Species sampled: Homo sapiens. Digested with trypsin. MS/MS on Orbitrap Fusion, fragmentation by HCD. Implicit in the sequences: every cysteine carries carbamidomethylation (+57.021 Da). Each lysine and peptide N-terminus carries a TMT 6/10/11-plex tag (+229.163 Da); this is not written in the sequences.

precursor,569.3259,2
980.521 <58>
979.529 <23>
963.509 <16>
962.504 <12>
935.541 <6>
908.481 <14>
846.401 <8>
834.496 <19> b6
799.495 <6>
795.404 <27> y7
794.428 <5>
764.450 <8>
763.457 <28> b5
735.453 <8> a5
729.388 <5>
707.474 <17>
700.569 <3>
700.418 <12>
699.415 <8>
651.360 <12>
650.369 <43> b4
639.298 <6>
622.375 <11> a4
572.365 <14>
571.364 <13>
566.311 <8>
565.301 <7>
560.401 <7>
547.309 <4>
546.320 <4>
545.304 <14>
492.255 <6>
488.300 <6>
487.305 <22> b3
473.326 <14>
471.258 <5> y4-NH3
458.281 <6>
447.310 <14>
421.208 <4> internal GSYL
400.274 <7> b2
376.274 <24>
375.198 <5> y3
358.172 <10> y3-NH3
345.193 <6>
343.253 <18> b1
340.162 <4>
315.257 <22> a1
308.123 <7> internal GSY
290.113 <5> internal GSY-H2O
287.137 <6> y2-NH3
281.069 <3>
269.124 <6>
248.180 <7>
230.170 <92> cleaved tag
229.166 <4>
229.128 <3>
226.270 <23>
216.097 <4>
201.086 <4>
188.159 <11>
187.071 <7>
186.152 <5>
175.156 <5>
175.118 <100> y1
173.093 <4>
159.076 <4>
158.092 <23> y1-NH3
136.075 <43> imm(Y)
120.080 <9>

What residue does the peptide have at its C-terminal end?
R, that is, arginine.

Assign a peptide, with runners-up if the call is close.
* IGSYLAER (firm)

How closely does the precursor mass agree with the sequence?
Taking 569.3269 as the calculated m/z, the error equals -1.8 ppm.